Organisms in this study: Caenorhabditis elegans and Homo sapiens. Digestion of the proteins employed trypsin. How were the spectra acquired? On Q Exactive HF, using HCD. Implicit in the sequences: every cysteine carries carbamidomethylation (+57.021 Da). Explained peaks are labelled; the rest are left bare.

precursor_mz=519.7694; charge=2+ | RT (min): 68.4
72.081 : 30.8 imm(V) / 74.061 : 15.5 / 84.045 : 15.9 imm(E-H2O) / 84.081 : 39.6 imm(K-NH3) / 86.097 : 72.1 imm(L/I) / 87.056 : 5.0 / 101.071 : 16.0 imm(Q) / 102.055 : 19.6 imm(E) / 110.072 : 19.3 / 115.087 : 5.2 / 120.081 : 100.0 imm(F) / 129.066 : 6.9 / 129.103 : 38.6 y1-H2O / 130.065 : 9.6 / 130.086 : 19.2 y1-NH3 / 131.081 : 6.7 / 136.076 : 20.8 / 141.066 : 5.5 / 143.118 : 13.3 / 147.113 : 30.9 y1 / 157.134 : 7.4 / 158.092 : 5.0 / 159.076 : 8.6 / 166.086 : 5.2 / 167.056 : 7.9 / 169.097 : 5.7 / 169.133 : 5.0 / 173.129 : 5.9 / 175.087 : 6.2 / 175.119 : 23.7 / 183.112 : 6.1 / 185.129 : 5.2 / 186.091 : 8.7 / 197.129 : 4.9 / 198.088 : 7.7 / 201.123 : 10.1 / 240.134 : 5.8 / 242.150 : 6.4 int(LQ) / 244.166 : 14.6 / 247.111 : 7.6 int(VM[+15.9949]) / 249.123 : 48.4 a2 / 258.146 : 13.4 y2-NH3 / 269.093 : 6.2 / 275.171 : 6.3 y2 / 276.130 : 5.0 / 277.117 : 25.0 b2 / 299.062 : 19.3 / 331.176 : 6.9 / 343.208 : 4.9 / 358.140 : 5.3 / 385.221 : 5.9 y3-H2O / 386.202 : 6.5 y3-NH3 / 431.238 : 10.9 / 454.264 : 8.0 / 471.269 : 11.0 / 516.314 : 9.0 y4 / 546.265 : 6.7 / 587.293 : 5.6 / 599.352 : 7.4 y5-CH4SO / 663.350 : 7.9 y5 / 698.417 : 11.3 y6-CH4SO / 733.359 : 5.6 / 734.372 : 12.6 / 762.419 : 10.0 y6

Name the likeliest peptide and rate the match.
FEVM[+15.9949]LQQK
Conf.: 99%
Next best: none